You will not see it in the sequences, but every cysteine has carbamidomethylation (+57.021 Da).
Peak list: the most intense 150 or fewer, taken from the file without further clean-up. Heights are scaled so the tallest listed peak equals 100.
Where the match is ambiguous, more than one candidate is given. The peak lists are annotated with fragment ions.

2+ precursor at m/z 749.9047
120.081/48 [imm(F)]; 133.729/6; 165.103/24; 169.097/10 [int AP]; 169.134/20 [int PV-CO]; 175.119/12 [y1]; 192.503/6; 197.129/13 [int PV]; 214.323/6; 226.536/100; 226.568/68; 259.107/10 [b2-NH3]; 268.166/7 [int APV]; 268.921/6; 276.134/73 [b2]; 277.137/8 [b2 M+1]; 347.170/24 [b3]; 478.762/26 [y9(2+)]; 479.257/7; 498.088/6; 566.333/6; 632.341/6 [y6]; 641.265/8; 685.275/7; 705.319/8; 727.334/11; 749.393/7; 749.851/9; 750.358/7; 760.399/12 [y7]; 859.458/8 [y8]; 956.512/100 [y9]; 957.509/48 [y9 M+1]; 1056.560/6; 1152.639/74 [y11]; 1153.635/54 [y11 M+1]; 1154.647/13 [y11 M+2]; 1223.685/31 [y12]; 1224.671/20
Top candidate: FQAPVPVQAEGTVR, 0.99
Theoretical neutral mass: 1497.7940 Da; Explained intensity: 65%; Bonds covered: 7 of 13; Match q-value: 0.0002; Measured neutral mass: 1497.795 Da; Order not shown by the fragments: F1-Q2, P4-V5, A9-V13

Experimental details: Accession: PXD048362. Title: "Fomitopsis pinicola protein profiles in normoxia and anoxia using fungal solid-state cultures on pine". The sample material stems from Fomitopsis pinicola. Cleaved with trypsin. Instrument used: Orbitrap Exploris 480.